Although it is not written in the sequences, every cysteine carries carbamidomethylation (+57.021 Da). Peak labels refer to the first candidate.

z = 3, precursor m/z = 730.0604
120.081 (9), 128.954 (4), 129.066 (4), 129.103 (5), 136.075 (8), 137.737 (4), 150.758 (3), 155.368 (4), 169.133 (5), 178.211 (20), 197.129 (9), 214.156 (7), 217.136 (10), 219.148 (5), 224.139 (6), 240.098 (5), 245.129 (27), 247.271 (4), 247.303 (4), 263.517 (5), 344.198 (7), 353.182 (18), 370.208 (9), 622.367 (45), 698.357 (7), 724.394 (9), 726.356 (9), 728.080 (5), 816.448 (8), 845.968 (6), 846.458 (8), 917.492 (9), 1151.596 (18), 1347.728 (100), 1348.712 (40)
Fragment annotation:
  622.367 y6
  816.448 y8
  917.492 y9
  1151.596 y11
  1347.728 y13
  370.208 b3
  224.139 b2-H2O
  353.182 b3-NH3
  214.156 a2
  169.133 int. VP-CO
  197.129 int. VP
  217.136 int. PF-CO
  245.129 int. PF
  344.198 int. PFV
  120.081 immonium F
First choice: QLQQPFVPVSFTGHPPGVPR
Assignment confidence: high
Monoisotopic mass: 2187.1589 Da
Cleavages seen: 6 of 19
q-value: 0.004
From protein: Protein muscleblind isoform X1 (LOC113501159, A0A7E5WCW5)
Residues: 315-334
Cleavage: one end was not made by the enzyme
Residues the ladder does not order: Q1-Q3, Q4-V7, P8-V9, S10-F11, G13-H14, P15-R20

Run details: The study's record names Spodoptera frugiperda and Trichoplusia ni. Conditions of this sample: strain: High Five; material: cells; extract: tryptic peptides, high pH reversed-phase prefractionated; method: MaxQuant Andromeda peak list, HCD FTMS. The protein sample was treated with trypsin for digestion. The software merged each recognised isotope cluster into one peak at charge 1.